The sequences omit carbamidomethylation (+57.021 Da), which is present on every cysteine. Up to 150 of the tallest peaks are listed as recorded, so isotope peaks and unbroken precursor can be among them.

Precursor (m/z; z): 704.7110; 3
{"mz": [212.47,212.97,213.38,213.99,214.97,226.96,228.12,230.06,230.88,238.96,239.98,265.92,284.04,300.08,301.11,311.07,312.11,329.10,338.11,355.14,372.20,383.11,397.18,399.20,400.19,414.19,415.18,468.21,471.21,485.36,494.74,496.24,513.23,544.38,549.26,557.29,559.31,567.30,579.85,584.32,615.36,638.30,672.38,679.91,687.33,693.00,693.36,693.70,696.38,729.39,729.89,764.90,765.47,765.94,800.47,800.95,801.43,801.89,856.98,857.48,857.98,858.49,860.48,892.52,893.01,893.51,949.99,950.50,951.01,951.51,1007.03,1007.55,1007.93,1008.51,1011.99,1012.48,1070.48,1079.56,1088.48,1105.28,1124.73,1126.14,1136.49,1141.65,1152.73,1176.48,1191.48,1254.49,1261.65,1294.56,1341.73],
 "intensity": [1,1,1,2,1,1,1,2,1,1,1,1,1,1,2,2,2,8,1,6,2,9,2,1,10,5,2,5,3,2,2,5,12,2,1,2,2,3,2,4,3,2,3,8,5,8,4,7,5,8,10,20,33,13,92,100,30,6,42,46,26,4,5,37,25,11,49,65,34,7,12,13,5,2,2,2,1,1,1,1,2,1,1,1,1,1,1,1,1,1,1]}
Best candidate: VNDAIAAVEAAVKGEDVEAIK
Confidence: near certain
Modifications: none
Elemental formula: C91H154N24O33
Matched intensity: 42%
Bonds covered: 12 of 20
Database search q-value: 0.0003
Protein: Chaperone protein DnaK (dnaK, A0A1E7YMD0)
Assigned peaks: 860.48: y8, 494.74: y9²⁺ +K, 544.38: y10²⁺ +V, 615.36: y12²⁺ +AA, 679.91: y13²⁺ +E, 729.89: y14²⁺ +V, 764.90: y15²⁺ +A, 800.47: y16²⁺ +A, 856.98: y17²⁺ +I, 892.52: y18²⁺ +A, 950.50: y19²⁺ +D, 1007.03: y20²⁺ +N, 329.10: b3 +VND, 400.19: b4 +A, 584.32: b6 +IA, 1124.73: b12, 383.11: b4-NH3, 496.24: b5-NH3, 567.30: b6-NH3, 638.30: b7-NH3, 301.11: a3, 372.20: a4, 513.23: b5 or b11²⁺

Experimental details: organism=Acidithiobacillus caldus. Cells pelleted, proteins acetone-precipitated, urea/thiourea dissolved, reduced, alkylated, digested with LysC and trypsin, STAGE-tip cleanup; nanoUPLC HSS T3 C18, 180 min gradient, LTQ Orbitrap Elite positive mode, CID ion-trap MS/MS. Recorded for this sample: material: planktonic cells. The protease here was trypsin. MS/MS acquired on LTQ Orbitrap Elite. Low-resolution MS/MS; allow 0.5 m/z on fragment masses.